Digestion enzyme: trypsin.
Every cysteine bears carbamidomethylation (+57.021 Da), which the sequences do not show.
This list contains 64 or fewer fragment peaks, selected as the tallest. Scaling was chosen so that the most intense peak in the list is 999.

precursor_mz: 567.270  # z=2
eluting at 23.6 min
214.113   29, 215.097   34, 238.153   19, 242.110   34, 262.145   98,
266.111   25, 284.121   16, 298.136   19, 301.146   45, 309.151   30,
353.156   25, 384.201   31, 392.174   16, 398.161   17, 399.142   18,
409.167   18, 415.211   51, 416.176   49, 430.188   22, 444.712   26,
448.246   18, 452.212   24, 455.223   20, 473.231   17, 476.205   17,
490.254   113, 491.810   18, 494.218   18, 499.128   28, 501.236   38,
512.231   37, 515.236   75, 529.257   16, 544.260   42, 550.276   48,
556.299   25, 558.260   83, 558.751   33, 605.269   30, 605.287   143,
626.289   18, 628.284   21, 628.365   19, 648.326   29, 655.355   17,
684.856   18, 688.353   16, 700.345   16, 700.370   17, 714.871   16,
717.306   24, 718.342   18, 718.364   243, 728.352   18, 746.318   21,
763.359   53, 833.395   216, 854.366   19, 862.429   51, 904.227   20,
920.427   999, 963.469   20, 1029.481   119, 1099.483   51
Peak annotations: 262.145 y2, 490.254 y4, 605.287 y5, 718.364 y6, 833.395 y7, 920.427 y8, 301.146 b3, 416.176 b4, 529.257 b5, 473.231 y4-NH3, 700.370 y6-H2O, 452.212 y8-NH3++, 501.236 y9-H2O++, 284.121 b3-NH3, 398.161 b4-H2O, 399.142 b4-NH3, 512.231 b5-NH3, 854.366 b8-H2O, 558.260 precursor-H2O++, 558.751 precursor-NH3++
Sequence: NVSDLDLDSR
ID confidence: 0.99
Also possible: none close
Mods: none
Intensity explained: 64%
Bonds covered: 6 of 9
Peptide ends: one end was not made by the enzyme
Residues whose order the peaks leave open: N1-V2, L7-D8, S9-R10